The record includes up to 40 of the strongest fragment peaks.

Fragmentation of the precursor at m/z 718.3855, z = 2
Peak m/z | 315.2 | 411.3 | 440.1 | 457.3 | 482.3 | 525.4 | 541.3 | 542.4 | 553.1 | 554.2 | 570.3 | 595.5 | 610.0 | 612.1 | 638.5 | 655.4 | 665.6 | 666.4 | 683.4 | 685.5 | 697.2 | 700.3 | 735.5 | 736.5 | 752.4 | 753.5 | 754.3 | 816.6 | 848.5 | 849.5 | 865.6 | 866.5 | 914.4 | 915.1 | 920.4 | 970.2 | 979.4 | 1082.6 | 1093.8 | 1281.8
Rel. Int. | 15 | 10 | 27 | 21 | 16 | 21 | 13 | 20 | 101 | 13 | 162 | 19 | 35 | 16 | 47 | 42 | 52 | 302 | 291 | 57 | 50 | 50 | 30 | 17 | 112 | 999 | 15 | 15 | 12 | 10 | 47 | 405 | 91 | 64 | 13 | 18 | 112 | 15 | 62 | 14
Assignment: AAAENIIPNSTGAAK(+8.01)
Match confidence: high, 99%
Modifications: a heavy SILAC label on K15; Calculated mass: 1434.7558 Da; Precursor mass error: +0.4 ppm; Backbone bonds with an ion: 5 of 14; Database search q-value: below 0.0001; Precursor neutral mass: 1434.756 Da; Order not shown by the fragments: A1-E4, P8-T11, G12-K15
Peaks accounted for:
  753.5 y8
  866.5 y9 +I
  1093.8 y11 +NI
  457.3 b5
  570.3 b6 +I
  683.4 b7 +I
  1082.6 b11
  525.4 y6-NH3
  735.5 y8-H2O
  848.5 y9-H2O
  553.1 b6-NH3
  665.6 b7-H2O
  666.4 b7-NH3
  655.4 a7
  752.4 a8
  554.2 b6-NH3 iso1
  754.3 y8 iso1

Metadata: Derived from Staphylococcus aureus subsp. aureus str. Newman. Experimental condition: strain: Newman; material: cells; medium: chemically defined medium without methionine; treatment: methionine addition after methionine deprivation; dose: 10 mM methionine. Proteins were subjected to digestion with trypsin. Low-resolution MS/MS; allow 0.5 m/z on fragment masses.